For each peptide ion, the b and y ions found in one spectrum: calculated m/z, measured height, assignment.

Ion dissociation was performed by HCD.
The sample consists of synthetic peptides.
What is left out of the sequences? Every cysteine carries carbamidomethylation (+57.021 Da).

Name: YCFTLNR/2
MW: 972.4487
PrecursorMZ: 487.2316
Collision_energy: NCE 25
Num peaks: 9
175.1190 2 y1
289.1619 4 y2
324.1013 35 b2
402.2459 7 y3
405.7000 14 y6++
471.1697 3 b3
503.2936 24 y4
650.3621 100 y5
810.3927 21 y6

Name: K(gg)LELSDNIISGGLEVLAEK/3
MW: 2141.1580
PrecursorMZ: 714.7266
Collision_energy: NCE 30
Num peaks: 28
147.1128 4 y1
243.1396 2 b3++
276.1554 4 y2
347.1925 13 y3
356.2292 6 b2
400.7111 1 b6++
457.7325 11 b7++
460.2766 15 y4
485.2718 7 b3
501.7769 2 y10++
514.2745 15 b8++
558.3190 5 y11++
559.3450 11 y5
570.8166 2 b9++
598.3559 8 b4
614.3326 4 b10++
671.3541 2 b12++
685.3879 6 b5
688.3876 16 y6
792.4174 1 b14++
800.4149 9 b6
801.4716 6 y7
858.4931 16 y8
914.4578 75 b7
1002.5466 100 y10
1027.5419 59 b8
1115.6306 28 y11
1140.6259 4 b9

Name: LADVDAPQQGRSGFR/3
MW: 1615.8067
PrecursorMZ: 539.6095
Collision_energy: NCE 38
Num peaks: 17
175.1190 11 y1
185.1284 16 b2
300.1554 16 b3
379.2088 2 y3
404.2146 2 y7++
466.2408 4 y4
468.2439 1 y8++
516.7703 28 y9++
552.2889 100 y10++
585.2878 3 b6
609.8024 28 y11++
659.3365 22 y12++
679.3634 1 y6
682.3406 4 b7
716.8500 29 y13++
752.3686 17 y14++
1032.5333 2 y9

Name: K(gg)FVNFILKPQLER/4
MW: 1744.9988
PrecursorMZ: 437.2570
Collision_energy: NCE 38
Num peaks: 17
175.1190 13 y1
304.1616 2 y2
321.6821 19 y5++
385.7296 12 y6++
390.2136 14 b2
417.2456 7 y3
442.2716 4 y7++
489.2820 10 b3
498.8137 2 y8++
545.3042 7 y4
572.3478 2 y9++
603.3250 4 b4
642.3569 100 y5
750.3933 3 b5
770.4519 11 y6
883.5359 12 y7
996.6201 3 y8

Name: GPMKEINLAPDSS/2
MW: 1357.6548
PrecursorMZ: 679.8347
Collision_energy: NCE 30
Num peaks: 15
155.0815 3 b2
193.0819 9 y2
286.1220 1 b3
308.1089 4 y3
385.6969 2 b7++
405.1616 100 y4
414.2169 5 b4
442.2390 4 b8++
476.1987 17 y5
543.2595 5 b5
656.3436 8 b6
770.3865 10 b7
883.4706 12 b8
954.5077 53 b9
1166.5874 1 b11